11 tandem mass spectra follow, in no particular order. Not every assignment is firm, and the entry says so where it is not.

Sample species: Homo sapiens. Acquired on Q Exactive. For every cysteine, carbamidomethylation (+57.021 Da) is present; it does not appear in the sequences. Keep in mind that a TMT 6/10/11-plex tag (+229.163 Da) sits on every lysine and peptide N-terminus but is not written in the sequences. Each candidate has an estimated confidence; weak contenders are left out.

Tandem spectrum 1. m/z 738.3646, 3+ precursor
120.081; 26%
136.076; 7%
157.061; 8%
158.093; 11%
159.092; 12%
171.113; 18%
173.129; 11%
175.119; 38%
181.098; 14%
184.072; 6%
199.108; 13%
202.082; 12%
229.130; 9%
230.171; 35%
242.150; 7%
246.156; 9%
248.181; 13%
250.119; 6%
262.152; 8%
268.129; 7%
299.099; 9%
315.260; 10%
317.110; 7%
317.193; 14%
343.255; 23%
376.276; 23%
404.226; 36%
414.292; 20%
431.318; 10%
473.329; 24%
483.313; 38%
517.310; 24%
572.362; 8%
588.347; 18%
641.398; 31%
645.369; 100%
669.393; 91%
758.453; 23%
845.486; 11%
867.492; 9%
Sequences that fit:
#1 IAS(+79.97)WPTSSDNSLGALSAAR	0.95
Peaks accounted for:
y1-NH3	158.093
W immonium	159.092
LG internal	171.113
y1	175.119
PT-H2O internal	181.098
NS-H2O internal	184.072
PT internal	199.108
NS internal	202.082
y2-NH3	229.130
whole tag	230.171
LGA internal	242.150
y2	246.156
SDN-H2O internal	299.099
a1	315.260
SDN internal	317.110
y3	317.193
b1	343.255
y4	404.226
b2	414.292
b3-H3PO4	483.313
y5	517.310
y6	588.347
y7	645.369
b4-H3PO4	669.393
y8	758.453
y9	845.486
b6-H3PO4	867.492

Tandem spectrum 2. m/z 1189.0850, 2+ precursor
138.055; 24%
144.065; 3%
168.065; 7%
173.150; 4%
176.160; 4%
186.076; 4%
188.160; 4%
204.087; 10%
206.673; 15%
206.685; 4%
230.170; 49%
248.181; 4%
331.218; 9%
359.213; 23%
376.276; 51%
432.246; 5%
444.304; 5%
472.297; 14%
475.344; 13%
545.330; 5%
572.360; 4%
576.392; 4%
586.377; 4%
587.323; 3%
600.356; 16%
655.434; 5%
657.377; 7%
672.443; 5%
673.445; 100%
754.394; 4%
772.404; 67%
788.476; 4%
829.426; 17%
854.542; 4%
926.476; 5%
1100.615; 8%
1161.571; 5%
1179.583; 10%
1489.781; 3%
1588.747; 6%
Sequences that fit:
#1 ELQGDGPPSS(+79.97)PTNDPTVK	0.80
#2 ELQGDGPPS(+79.97)SPTNDPTVK	0.20
The doubt is over which residue is modified.
Peaks accounted for for the leading candidate:
whole tag	230.170
a1	331.218
b1	359.213
y1	376.276
a2	444.304
b2	472.297
y2	475.344
a3	572.360
y3	576.392
b3	600.356
y4-H2O	655.434
b4	657.377
y4	673.445
b5-H2O	754.394
b5	772.404
y5	788.476
b6	829.426
b7	926.476
y8	1100.615
b10-H3PO4	1179.583
y13-NH3	1588.747

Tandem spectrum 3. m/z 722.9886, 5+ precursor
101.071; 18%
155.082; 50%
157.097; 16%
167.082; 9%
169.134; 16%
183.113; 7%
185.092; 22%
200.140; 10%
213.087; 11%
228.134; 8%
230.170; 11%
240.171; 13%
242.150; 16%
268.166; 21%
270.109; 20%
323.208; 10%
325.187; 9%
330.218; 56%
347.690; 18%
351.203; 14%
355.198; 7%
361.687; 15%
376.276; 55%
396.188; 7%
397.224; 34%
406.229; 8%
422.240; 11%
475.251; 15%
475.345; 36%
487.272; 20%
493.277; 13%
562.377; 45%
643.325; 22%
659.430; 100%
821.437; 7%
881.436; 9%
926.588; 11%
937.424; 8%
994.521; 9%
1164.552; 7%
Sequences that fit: unassigned

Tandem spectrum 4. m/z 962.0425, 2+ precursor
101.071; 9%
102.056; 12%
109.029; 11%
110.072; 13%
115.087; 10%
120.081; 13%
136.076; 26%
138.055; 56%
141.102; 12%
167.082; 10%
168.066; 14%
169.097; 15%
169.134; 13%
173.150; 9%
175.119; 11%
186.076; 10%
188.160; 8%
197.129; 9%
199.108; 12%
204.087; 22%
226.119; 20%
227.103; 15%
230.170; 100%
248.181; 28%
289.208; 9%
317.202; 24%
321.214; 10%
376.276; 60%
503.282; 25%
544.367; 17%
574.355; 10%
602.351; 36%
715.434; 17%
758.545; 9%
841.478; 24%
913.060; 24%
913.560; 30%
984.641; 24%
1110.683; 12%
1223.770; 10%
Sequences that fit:
#1 SWVIGS(+79.97)PEILRK	0.99
Peaks accounted for:
E immonium	102.056
whole tag	230.170
a1	289.208
b1	317.202
y1	376.276
b2	503.282
a3	574.355
b3	602.351
b4	715.434
y4	758.545
b6-H3PO4	841.478
p-H3PO4²⁺	913.060
p-H3PO4²⁺ 13C	913.560
y6	984.641
y8-H3PO4	1110.683
y9-H3PO4	1223.770

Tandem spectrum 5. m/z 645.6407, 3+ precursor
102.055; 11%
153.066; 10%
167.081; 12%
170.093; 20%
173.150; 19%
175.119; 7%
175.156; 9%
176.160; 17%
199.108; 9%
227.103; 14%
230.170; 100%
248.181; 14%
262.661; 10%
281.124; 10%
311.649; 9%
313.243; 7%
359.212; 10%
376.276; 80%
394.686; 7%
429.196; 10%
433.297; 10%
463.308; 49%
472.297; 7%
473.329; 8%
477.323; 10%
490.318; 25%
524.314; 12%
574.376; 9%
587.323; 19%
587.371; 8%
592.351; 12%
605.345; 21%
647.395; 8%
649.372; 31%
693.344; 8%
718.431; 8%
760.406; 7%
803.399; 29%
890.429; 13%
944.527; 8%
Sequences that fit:
#1 EIDTDSTS(+79.97)QGESK	0.65
#2 EIDTDST(+79.97)SQGESK	0.25
#3 EIDTDS(+79.97)TSQGESK	0.10
The doubt is over which residue is modified.
Peaks accounted for for the leading candidate:
E immonium	102.055
whole tag	230.170
b1	359.212
y1	376.276
y2	463.308
b2	472.297
b3	587.323
y3	592.351
y4	649.372
y5-NH3	760.406
b5	803.399
b6	890.429

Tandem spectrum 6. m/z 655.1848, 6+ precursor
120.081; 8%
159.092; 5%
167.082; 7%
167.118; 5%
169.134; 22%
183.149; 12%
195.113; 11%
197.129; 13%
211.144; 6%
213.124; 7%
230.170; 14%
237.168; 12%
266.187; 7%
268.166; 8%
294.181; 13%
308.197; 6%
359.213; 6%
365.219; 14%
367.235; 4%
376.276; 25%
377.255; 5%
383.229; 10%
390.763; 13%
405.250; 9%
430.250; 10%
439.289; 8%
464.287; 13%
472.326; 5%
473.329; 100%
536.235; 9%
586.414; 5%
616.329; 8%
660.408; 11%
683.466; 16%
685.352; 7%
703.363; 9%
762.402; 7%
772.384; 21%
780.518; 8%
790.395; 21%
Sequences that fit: no reliable match

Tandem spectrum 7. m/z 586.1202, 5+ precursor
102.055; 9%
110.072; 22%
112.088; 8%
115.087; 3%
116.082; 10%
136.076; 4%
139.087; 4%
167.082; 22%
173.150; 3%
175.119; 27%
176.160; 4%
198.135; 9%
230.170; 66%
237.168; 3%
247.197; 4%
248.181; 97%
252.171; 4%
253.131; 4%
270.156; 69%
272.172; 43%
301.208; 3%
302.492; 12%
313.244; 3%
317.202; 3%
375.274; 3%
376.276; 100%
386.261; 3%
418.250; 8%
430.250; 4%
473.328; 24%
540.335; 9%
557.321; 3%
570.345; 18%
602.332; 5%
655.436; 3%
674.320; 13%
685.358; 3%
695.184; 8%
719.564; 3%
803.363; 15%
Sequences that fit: unknown

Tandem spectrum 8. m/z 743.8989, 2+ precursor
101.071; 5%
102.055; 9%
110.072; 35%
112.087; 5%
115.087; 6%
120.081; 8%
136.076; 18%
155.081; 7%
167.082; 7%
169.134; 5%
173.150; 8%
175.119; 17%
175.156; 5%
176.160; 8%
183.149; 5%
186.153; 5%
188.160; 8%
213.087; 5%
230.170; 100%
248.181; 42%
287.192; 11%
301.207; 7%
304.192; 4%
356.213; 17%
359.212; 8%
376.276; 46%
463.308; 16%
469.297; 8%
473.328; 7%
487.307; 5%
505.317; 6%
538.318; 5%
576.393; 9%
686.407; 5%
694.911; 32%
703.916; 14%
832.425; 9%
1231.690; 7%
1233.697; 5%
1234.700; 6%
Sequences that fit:
#1 GS(+79.97)LSQELSK	0.55
#2 GSLS(+79.97)QELSK	0.40
The doubt is over which residue is modified.
Peaks accounted for for the leading candidate:
Q immonium	101.071
E immonium	102.055
whole tag	230.170
b1	287.192
b2-H3PO4	356.213
y1	376.276
y2	463.308
b3-H3PO4	469.297
y3	576.393
p-H3PO4²⁺	694.911

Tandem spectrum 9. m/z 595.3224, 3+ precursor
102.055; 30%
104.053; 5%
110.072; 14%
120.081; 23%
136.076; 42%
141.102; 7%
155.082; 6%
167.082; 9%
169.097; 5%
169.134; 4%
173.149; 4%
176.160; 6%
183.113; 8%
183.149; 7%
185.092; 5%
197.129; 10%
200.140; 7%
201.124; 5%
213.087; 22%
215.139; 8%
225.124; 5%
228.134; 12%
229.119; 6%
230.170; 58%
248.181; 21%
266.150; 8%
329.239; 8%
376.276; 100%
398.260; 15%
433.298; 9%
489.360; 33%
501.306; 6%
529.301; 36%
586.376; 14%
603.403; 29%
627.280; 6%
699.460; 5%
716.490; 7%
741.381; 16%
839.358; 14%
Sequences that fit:
#1 VS(+79.97)MPDVELNLK via the M+1 peak	0.99
Peaks accounted for:
E immonium	102.055
M immonium	104.053
PD-CO internal	185.092
LN-CO internal	200.140
VE-CO internal	201.124
PD internal	213.087
LN internal	228.134
VE internal	229.119
whole tag	230.170
b1	329.239
y1	376.276
b2-H3PO4	398.260
y2	489.360
b3-H3PO4	529.301
y3-NH3	586.376
y3	603.403
b3	627.280
y4-NH3	699.460
y4	716.490
b5-H3PO4	741.381
b5	839.358

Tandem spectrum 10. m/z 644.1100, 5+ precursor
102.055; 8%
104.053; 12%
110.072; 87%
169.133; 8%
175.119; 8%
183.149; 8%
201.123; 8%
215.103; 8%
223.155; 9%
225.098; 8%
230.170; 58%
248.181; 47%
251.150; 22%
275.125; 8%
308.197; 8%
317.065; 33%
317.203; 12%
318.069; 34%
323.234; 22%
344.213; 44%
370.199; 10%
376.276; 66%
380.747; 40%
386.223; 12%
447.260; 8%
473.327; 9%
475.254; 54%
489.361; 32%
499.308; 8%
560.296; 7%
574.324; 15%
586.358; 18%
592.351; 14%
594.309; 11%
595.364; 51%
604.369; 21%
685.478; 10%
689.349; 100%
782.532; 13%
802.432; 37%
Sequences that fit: none found

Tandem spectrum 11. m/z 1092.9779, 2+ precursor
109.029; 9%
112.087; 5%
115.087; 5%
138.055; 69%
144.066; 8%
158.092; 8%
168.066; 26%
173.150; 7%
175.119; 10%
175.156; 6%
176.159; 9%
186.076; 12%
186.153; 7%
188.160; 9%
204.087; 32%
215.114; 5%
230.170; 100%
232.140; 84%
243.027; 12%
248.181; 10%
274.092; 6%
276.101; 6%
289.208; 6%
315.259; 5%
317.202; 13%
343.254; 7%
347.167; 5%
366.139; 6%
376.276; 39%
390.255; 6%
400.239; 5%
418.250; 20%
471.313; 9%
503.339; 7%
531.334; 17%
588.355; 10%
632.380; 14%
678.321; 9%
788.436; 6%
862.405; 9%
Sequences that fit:
#1 STLTS(+79.97)SYNCPSPYADGR	0.50
#2 STLTSS(+79.97)YNCPSPYADGR	0.35
#3 STLTSSY(+79.97)NCPSPYADGR	0.10
#4 STLTSSYNCPS(+79.97)PYADGR	0.05
The doubt is over which residue is modified.
Peaks accounted for for the leading candidate:
R-NH3 immonium	112.087
y1-NH3	158.092
y1	175.119
y2-NH3	215.114
whole tag	230.170
y2	232.140
a1	289.208
b1	317.202
y3	347.167
a2	390.255
b2-H2O	400.239
b2	418.250
a3	503.339
b3	531.334
b4	632.380
y6	678.321
b6-H3PO4	788.436
y8	862.405